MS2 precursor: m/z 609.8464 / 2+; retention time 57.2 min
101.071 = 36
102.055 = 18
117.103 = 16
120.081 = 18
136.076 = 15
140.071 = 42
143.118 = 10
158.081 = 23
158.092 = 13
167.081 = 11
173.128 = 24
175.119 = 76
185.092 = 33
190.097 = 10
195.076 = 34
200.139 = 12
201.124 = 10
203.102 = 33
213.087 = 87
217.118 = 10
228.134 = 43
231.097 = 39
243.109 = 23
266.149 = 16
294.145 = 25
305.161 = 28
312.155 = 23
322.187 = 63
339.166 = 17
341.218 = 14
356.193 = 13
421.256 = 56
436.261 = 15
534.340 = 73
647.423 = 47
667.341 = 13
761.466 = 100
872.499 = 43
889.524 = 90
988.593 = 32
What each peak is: {"y1 +R": 175.119, "y2 +F": 322.187, "y3 +V": 421.256, "y4 +L": 534.340, "y5 +L": 647.423, "y6 +N": 761.466, "y7 +Q": 889.524, "y8 +V": 988.593, "b2 +ET": 231.097, "y1-17": 158.092, "y2-17": 305.161, "y7-17": 872.499, "b2-18": 213.087, "b3-18": 312.155, "b6-18": 667.341, "a1": 102.055, "a2": 203.102, "internal-TV-28": 173.128, "internal-VQ-28": 200.139, "internal-TV": 201.124, "internal-VQ": 228.134, "internal-QN": 243.109, "internal-NLL": 341.218, "internal-QNL": 356.193, "Imm-Q": 101.071, "Imm-F": 120.081}
Candidate sequences:
1) ETVQNLLVFR | confident
Mods: none
Formula: C55H91N15O16
Precursor mass error: +1.2 ppm
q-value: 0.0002
Protein match: Glucose-6-phosphate 1-dehydrogenase (zwf, P29686)
Organism: Synechococcus elongatus
Measured neutral mass: 1217.678 Da

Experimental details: Source species: Synechococcus elongatus PCC 7942 = FACHB-805. Conditions of this sample: strain: PCC 7942; material: isolated thylakoid membranes; genotype: wild type; medium: BG11; treatment: growth light (40 µmol photons m-2 s-1); time: 14 days. Enzymatic digestion was performed using trypsin. MS used: Q Exactive.